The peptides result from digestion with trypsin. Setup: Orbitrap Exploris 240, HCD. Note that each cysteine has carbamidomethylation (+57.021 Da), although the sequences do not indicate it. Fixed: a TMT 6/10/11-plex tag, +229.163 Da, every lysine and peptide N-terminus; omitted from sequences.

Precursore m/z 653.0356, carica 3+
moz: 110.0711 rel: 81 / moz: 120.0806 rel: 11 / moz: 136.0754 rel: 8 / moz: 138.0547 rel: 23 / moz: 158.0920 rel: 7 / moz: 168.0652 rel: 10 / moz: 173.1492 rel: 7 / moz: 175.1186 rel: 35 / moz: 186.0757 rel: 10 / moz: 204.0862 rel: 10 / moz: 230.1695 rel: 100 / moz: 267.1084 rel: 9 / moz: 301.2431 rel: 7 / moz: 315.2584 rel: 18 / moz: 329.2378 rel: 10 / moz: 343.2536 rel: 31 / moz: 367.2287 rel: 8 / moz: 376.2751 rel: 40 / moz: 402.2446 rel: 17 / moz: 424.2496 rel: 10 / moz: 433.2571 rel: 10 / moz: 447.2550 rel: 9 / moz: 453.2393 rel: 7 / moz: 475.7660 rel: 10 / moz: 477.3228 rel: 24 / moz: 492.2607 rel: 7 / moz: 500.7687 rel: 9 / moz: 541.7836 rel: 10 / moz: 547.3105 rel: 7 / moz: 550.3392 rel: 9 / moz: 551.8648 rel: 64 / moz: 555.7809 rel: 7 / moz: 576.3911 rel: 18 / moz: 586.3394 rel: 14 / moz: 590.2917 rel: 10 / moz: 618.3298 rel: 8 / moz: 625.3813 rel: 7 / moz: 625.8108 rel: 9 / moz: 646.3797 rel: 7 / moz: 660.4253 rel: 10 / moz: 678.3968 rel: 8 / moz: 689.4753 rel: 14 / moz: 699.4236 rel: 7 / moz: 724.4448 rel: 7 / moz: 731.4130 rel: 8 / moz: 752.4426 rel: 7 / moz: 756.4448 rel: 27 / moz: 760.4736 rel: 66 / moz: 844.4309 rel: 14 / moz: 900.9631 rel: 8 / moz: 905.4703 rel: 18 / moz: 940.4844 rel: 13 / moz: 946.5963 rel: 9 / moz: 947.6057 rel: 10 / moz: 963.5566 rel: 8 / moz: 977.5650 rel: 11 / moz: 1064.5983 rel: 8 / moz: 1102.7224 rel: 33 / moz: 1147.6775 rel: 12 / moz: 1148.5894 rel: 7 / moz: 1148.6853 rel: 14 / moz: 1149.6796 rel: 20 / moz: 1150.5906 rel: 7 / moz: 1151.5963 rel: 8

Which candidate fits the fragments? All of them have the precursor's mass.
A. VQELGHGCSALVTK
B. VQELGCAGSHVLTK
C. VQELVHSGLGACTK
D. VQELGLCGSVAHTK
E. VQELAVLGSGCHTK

A (VQELGHGCSALVTK).

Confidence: confident, 99%
Marked peaks: H immonium (110.0711), tag ion (230.1695), a1 (301.2431), b1 (329.2378), y1 (376.2751), b6^2 (447.2550), b7^2 (475.7660), y2 (477.3228), b8^2 (555.7809), y3 (576.3911), b3 (586.3394), b9-H2O^2 (590.2917), b10-H2O^2 (625.8108), y4 (689.4753), b4 (699.4236), b5 (756.4448), y8 (1064.5983)